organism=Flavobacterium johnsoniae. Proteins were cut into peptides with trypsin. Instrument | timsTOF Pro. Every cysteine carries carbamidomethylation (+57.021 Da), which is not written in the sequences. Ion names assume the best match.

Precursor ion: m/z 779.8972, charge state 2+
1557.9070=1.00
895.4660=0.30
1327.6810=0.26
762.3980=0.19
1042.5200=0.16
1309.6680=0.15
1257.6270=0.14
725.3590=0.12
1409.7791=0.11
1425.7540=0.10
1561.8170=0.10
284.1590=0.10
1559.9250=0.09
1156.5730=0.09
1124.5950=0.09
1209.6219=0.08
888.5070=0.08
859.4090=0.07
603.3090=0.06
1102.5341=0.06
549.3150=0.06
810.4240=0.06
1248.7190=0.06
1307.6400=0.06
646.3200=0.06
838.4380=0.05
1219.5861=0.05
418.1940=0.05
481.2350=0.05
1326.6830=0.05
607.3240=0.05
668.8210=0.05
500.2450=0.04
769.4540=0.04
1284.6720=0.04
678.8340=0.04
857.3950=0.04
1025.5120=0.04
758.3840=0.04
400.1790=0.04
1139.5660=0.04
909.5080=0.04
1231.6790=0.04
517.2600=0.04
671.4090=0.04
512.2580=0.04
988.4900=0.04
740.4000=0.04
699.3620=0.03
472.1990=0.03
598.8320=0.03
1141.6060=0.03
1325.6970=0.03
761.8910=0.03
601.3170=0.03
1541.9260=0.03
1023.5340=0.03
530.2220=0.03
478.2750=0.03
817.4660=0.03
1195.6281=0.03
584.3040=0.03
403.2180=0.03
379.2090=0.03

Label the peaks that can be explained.
284.1590 = b3-18, 379.2090 = int. GLAH, 400.1790 = y4-18, 403.2180 = b4, 418.1940 = y4, 500.2450 = b5-17, 517.2600 = b5, 646.3200 = b6-18, 725.3590 = y7, 838.4380 = y8, 895.4660 = y9, 1025.5120 = b10-17, 1042.5200 = b10, 1139.5660 = y11-17, 1141.6060 = b11, 1156.5730 = y11, 1195.6281 = b12-17, 1257.6270 = y12, 1309.6680 = b13-17, 1326.6830 = b13, 1425.7540 = b14

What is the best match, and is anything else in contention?
TTVTNFGLAHVANVD (0.99)

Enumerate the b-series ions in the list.
b4, b5, b10, b11, b13 and b14.